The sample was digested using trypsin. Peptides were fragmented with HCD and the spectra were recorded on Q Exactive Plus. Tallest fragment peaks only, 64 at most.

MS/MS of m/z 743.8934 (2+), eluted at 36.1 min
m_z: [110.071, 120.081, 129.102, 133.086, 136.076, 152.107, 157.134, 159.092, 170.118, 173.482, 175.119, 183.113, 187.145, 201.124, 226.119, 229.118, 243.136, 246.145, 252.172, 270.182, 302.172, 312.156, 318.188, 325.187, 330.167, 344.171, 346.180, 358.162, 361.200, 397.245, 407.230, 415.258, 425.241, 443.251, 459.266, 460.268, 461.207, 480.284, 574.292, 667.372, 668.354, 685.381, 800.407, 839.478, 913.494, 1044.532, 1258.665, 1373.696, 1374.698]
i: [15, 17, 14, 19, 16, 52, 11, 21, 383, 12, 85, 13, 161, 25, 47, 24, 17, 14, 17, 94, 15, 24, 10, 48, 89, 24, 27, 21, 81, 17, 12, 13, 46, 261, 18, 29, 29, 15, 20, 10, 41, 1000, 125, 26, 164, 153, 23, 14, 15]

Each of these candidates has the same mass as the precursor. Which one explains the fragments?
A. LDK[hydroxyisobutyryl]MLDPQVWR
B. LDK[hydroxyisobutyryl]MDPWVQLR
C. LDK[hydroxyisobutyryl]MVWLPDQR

A, which is LDK[hydroxyisobutyryl]MLDPQVWR. A count of matched b and y ions gives 12 for A, 8 for B and 8 for C.

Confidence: highly likely, 90%
Matched peaks: 685.381 -> y5; 443.251 -> b3; 913.494 -> y7; 1044.532 -> y8; 800.407 -> y6; 330.167 -> internal-DK[hydroxyisobutyryl]; 175.119 -> y1; 361.200 -> y2; 325.187 -> internal-PQV; 226.119 -> internal-PQ; 425.241 -> b3-H2O; 668.354 -> y5-NH3; 461.207 -> internal-DK[hydroxyisobutyryl]M; 460.268 -> y3; 346.180 -> internal-K[hydroxyisobutyryl]M; 201.124 -> a2; 229.118 -> b2; 344.171 -> y2-NH3; 1258.665 -> y9; 159.092 -> Imm-W; 574.292 -> b4; 459.266 -> internal-K[hydroxyisobutyryl]ML; 1374.698 -> y10 13C; 302.172 -> internal-DK[hydroxyisobutyryl]-CO; 1373.696 -> y10; 415.258 -> a3; 318.188 -> internal-K[hydroxyisobutyryl]M-CO